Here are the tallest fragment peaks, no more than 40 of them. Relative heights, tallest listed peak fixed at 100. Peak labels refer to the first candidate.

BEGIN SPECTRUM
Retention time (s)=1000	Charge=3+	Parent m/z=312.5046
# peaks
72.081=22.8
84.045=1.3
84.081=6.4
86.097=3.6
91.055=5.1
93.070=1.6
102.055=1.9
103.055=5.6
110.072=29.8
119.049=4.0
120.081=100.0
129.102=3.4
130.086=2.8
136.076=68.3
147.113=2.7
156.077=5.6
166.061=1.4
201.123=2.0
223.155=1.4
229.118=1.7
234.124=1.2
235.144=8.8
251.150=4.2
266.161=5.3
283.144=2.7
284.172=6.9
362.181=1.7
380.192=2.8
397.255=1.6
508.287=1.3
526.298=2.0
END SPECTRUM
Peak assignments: 147.113 (y1) | 284.172 (y2) | 397.255 (y3) | 526.298 (y4) | 129.102 (y1-18) | 130.086 (y1-17) | 266.161 (y2-18) | 508.287 (y4-18) | 283.144 (a2) | 201.123 (internal VE-28) | 223.155 (internal LH-28) | 229.118 (internal VE) | 251.150 (internal LH) | 362.181 (internal ELH-18) | 380.192 (internal ELH) | 72.081 (immonium V) | 84.045 (immonium E-18) | 84.081 (immonium K-17) | 86.097 (immonium L/I) | 102.055 (immonium E) | 110.072 (immonium H) | 120.081 (immonium F) | 136.076 (immonium Y)
Candidate sequences:
- FYVELHK - 0.95
PTMs: none | Formula: C46H66N10O11 | Calculated mass: 934.4913 Da | Precursor error: +0.8 ppm | Explained intensity: 89% | Bond coverage: 4 of 6 | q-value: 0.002 | Observed mass: 934.492 Da

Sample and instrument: Proteins were subjected to digestion with trypsin. Note that fragmentation was by HCD.